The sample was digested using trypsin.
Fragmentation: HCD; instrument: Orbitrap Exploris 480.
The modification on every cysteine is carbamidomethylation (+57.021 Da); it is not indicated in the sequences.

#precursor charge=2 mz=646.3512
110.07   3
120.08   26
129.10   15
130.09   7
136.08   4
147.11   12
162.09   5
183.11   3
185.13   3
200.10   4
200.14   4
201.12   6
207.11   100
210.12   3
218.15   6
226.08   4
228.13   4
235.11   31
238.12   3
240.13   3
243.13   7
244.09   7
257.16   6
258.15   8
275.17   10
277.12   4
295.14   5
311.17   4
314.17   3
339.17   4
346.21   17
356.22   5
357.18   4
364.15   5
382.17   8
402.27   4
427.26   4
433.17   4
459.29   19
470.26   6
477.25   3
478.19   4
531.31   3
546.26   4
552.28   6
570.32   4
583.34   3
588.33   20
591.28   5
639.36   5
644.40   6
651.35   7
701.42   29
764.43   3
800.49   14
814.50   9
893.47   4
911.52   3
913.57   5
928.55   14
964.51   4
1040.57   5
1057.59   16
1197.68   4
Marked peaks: 147.11 -> y1, 275.17 -> y2, 346.21 -> y3, 459.29 -> y4, 588.33 -> y5, 701.42 -> y6, 814.50 -> y7, 928.55 -> y8, 1057.59 -> y9, 235.11 -> b2, 364.15 -> b3, 478.19 -> b4, 591.28 -> b5, 129.10 -> y1-18, 130.09 -> y1-17, 257.16 -> y2-18, 258.15 -> y2-17, 570.32 -> y5-18, 911.52 -> y8-17, 1040.57 -> y9-17, 207.11 -> a2, 185.13 -> int. LA, 200.10 -> int. AQ, 200.14 -> int. NL-28, 226.08 -> int. EN-18, 228.13 -> int. NL, 243.13 -> int. LE, 244.09 -> int. EN, 277.12 -> int. FE, 314.17 -> int. ELA, 339.17 -> int. ENL-18, 356.22 -> int. LLE, 357.18 -> int. ENL, 427.26 -> int. LELA, 470.26 -> int. ENLL, 120.08 -> immonium F
Candidate peptides:
1) SFENLLELAQK (99%)
Modifications: none | Calculated mass: 1290.6820 Da | Bonds covered: 9 of 10 | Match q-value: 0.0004 | Precursor neutral mass: 1290.688 Da | Order not shown by the fragments: S1-F2